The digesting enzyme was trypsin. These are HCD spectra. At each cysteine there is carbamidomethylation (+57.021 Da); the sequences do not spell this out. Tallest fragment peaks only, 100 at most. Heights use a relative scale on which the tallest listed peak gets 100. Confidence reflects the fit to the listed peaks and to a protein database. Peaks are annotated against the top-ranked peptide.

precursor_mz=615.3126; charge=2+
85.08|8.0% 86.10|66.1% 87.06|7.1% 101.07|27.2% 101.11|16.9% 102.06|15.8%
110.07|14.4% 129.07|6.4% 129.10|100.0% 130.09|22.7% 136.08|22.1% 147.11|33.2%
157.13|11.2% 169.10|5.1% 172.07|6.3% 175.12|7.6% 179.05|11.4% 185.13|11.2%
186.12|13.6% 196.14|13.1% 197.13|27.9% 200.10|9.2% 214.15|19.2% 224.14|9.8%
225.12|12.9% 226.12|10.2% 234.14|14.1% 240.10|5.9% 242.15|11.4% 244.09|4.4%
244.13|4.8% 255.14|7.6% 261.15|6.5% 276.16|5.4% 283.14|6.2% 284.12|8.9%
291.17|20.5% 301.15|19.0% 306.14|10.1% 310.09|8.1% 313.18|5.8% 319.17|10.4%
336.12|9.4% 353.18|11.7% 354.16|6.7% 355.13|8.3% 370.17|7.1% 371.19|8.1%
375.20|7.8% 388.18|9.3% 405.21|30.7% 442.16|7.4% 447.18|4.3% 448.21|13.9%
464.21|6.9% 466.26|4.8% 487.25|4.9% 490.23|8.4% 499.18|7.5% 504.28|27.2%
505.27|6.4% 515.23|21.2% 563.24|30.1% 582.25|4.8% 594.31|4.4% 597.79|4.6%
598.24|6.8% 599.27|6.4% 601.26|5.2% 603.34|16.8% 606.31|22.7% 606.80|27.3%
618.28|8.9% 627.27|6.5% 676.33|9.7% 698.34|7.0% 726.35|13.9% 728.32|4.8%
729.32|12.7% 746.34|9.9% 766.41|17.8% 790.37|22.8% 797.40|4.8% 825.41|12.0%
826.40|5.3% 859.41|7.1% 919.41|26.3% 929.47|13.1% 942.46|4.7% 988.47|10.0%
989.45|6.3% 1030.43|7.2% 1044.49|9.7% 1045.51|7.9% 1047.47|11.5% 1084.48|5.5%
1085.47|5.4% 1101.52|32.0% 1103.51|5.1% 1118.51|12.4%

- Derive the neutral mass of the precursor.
  Mass (neutral) 1228.611 Da, computed as (m/z − 1.00728) × 2.

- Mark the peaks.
  - Imm-N, 87.06
- a(1)+, 101.11
- y(1)-H2O+, 129.10
- y(1)-NH3+, 130.09
- Imm-Y, 136.08
- y(1)+, 147.11
- b(2)-NH3+, 169.10
- b(2)+, 186.12
- y(2)+, 234.14
- y(5)-NH3++, 244.13
- b(3)-H2O+, 283.14
- b(3)-NH3+, 284.12
- y(3)+, 291.17
- b(3)+, 301.15
- internal GDY, 336.12
- y(7)-NH3++, 375.20
- y(4)-NH3+, 388.18
- y(4)+, 405.21
- internal DYY, 442.16
- b(4)-NH3+, 447.18
- b(4)+, 464.21
- y(5)-NH3+, 487.25
- b(9)-NH3++, 490.23
- internal GDYY, 499.18
- y(5)+, 504.28
- y(6)+, 603.34
- prec-H2O++, 606.31
- prec-NH3++, 606.80
- b(5)+, 627.27
- b(6)+, 726.35
- y(7)+, 766.41
- b(7)+, 825.41
- y(8)+, 929.47
- y(9)+, 1044.49
- y(10)-NH3+, 1084.48
- y(10)+, 1101.52

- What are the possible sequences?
  KGDYYVVNGSK
Estimated confidence: 99%
Probably co-isolated: IAQENIDESGR (2+), giving y(1)+ 175.12, b(2)+ 185.13, b(3)+ 313.18, y(3)+ 319.17, y(4)+ 448.21, y(5)+ 563.24, y(6)+ 676.33, y(7)+ 790.37, y(8)+ 919.41, y(9)+ 1047.47, y(10)+ 1118.51